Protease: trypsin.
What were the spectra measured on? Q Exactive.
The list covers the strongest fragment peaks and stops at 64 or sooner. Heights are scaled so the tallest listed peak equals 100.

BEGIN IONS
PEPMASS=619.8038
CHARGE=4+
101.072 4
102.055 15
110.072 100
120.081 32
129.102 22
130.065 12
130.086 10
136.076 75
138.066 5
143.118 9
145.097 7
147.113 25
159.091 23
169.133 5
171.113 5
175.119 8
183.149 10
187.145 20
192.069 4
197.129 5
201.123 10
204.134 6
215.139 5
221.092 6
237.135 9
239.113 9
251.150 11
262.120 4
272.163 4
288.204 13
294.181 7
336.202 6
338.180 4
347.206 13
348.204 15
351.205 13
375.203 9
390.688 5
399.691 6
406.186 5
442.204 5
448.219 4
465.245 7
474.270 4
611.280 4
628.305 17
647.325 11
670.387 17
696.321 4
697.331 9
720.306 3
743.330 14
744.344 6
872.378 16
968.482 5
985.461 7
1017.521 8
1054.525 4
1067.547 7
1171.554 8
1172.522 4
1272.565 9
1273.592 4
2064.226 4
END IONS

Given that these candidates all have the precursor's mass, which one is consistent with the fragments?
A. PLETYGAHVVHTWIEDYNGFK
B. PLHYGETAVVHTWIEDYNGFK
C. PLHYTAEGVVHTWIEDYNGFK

B
Matching b and y ions: 12 for A, 15 for B and 13 for C.

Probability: 99%
Labelled peaks: 110.072 is Imm-H, 136.076 is Imm-Y, 120.081 is Imm-F, 147.113 is y1, 159.091 is Imm-W, 129.102 is y1-H2O, 628.305 is y5, 872.378 is y7, 102.055 is Imm-E, 348.204 is b3, 743.330 is y6, 351.205 is y3, 251.150 is int(LH), 183.149 is a2, 130.086 is y1-NH3, 239.113 is int(HT), 697.331 is b6, 1272.565 is y10, 237.135 is int(VH), 143.118 is int(AV-CO), 1171.554 is y9, 985.461 is y8, 294.181 is y2, 465.245 is y4, 1067.547 is b10, 336.202 is int(VVH), 221.092 is int(YG), 399.691 is b7++, 968.482 is b9, 171.113 is int(AV), 390.688 is b7-H2O++, 338.180 is int(VHT), 696.321 is y11-H2O++, 448.219 is y4-NH3, 611.280 is y5-NH3